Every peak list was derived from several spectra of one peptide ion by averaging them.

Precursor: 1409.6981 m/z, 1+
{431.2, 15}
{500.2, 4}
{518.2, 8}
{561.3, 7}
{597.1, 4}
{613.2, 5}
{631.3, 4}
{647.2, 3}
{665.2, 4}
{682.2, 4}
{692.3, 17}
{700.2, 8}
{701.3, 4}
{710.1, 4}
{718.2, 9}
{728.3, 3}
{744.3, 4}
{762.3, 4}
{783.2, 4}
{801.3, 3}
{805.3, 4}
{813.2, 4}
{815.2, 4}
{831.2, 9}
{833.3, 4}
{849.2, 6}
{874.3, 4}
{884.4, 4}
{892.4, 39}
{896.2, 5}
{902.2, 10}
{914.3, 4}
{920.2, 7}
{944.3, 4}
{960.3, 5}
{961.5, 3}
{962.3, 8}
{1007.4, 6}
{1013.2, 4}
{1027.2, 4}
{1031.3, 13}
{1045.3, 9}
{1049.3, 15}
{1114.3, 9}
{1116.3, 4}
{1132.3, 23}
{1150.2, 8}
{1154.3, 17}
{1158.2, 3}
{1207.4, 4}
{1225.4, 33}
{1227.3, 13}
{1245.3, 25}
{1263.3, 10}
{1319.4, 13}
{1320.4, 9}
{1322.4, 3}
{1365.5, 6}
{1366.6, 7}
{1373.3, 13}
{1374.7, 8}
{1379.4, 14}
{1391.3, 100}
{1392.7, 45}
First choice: SPAFDSIMAETLK, probability 0.99
Molecular formula: C62H100N14O21S
Intensity explained: 51%
Backbone bonds with an ion: 6 of 12
Source protein: Periplasmic oligopeptide-binding protein OppA (oppA, P23843)
Position in protein: 469-481
Peaks accounted for: p-H2O at 1391.3, y8 or a9 at 892.4, y11 at 1225.4, b12-H2O at 1245.3, b11-H2O at 1132.3, y10 at 1154.3, y6 at 692.3, b10 at 1049.3, b10-H2O at 1031.3, b9-H2O at 902.2, b12 at 1263.3, b7 at 718.2, b8-H2O at 831.2, b5 at 518.2, b7-H2O at 700.2, b7-H2O isotope at 701.3

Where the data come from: The sample material stems from Escherichia coli. Fragmentation used: CID. Fragments were measured at unit resolution, so match them within 0.5 m/z.